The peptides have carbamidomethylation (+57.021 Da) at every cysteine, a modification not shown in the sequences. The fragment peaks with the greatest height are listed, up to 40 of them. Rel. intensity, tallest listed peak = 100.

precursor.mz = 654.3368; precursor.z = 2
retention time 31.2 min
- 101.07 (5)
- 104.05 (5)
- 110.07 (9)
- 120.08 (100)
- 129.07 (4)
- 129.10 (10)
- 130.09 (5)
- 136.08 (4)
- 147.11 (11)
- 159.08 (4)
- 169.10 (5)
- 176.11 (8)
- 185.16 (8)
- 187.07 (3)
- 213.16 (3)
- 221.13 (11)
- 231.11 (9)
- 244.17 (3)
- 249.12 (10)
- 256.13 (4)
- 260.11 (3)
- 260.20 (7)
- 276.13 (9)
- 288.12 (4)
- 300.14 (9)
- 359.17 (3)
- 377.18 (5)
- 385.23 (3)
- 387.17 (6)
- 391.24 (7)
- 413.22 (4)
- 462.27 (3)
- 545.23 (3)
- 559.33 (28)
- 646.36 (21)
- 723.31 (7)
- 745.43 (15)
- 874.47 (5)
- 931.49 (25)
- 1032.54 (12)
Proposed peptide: GAFTGEVSPAMLK
ID confidence: secure, 99%
Chemical formula: C58H94N14O18S | Mass error: -0.1 ppm | Intensity explained: 88% | Bonds covered: 11 of 12 | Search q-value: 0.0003
Annotation: 101.07 [a2], 104.05 [M immonium], 120.08 [F immonium], 129.07 [b2], 129.10 [y1-18], 130.09 [y1-17], 147.11 [y1], 159.08 [int. TG], 169.10 [int. PA], 187.07 [int. GE], 221.13 [int. FT-28], 231.11 [int. FT-18], 249.12 [int. FT], 256.13 [int. SPA], 260.20 [y2], 276.13 [b3], 288.12 [int. TGE], 300.14 [int. PAM], 359.17 [b4-18], 377.18 [b4], 387.17 [int. SPAM], 391.24 [y3], 413.22 [int. PAML], 462.27 [y4], 545.23 [b6-18], 559.33 [y5], 646.36 [y6], 745.43 [y7], 874.47 [y8], 931.49 [y9], 1032.54 [y10]

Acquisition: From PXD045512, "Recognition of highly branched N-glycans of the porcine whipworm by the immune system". Sample origin: Trichuris suis. The protease used was trypsin. Instrument: Q Exactive.